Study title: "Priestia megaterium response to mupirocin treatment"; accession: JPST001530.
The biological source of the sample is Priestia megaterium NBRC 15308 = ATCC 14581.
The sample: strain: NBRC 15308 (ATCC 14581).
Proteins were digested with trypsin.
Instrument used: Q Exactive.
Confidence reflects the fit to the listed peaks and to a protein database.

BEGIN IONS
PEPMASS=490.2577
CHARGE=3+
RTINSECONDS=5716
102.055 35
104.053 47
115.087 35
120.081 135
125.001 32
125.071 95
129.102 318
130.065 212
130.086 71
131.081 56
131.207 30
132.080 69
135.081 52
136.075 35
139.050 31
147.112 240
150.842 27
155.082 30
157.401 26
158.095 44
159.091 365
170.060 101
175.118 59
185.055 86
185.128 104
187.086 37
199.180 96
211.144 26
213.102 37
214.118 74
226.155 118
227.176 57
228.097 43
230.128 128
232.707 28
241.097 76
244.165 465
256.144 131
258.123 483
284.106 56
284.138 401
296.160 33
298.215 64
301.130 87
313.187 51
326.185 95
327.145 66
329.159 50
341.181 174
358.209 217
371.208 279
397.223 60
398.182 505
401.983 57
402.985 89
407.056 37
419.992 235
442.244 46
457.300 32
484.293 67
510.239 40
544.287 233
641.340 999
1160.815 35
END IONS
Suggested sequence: WALLADSAPWNPK, 0.99
Modifications: none; Monoisotopic mass: 1467.7510 Da; Precursor error: +0.2 ppm; Backbone bonds with an ion: 8 of 12; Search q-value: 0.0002; From protein: Isoleucine--tRNA ligase (ileS, A0A0B6AVD3); Location: 615-627; Observed mass: 1467.751 Da
Explained peaks:
147.112  y1
244.165  y2
358.209  y3
544.287  y4
641.340  y5
258.123  b2
371.208  b3
484.293  b4
129.102  y1-H2O
130.086  y1-NH3
226.155  y2-H2O
341.181  y3-NH3
230.128  a2
185.128  internal-AL
199.180  internal-LL-CO
227.176  internal-LL
256.144  internal-PW-CO
284.138  internal-PW
298.215  internal-ALL
301.130  internal-WN
398.182  internal-PWN
159.091  Imm-W